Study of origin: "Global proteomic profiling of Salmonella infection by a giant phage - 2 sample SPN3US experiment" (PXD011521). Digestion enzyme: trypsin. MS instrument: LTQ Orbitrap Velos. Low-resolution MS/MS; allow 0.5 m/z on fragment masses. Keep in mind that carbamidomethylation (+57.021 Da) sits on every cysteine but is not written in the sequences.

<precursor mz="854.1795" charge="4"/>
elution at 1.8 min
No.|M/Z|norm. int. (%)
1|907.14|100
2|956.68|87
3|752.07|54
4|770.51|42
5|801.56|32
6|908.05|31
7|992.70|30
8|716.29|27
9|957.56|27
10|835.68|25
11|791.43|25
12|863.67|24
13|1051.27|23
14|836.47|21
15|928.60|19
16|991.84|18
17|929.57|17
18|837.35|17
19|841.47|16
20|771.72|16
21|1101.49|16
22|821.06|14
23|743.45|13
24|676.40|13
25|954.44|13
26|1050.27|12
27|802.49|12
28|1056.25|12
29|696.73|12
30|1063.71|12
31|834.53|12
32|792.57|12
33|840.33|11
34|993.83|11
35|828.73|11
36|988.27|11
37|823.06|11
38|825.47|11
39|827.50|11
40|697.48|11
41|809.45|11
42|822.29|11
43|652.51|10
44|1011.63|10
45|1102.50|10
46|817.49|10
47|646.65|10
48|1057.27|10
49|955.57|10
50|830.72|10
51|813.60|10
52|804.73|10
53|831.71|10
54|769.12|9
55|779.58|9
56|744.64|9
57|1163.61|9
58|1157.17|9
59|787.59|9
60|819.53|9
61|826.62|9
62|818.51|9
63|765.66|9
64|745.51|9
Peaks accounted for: 1163.61 y10, 770.51 y13²⁺, 863.67 y14²⁺, 907.14 y15²⁺, 956.68 y16²⁺, 1056.25 y18²⁺, 1157.17 y20²⁺, 791.43 b7, 954.44 b8, 1101.49 b9, 752.07 b13²⁺, 801.56 b14²⁺, 1011.63 b17²⁺, 652.51 b11²⁺ or y5, 792.57 b7 M+1, 955.57 b8 M+1, 1102.50 b9 M+1
Peptide call: LIAQHVEYFSDQAVSWFTQPVLTTFDKDK
Estimated confidence: confident
Alternatives: none in contention
Modified residues: none
Chemical formula: C159H233N37O47
Calculated monoisotopic mass: 3412.6980 Da
Precursor error: -2.7 ppm
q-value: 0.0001
Neutral mass: 3412.689 Da
Order taken from the database: L1-E7, S10-D11, Q12-A13, T18-Q19, P20-K29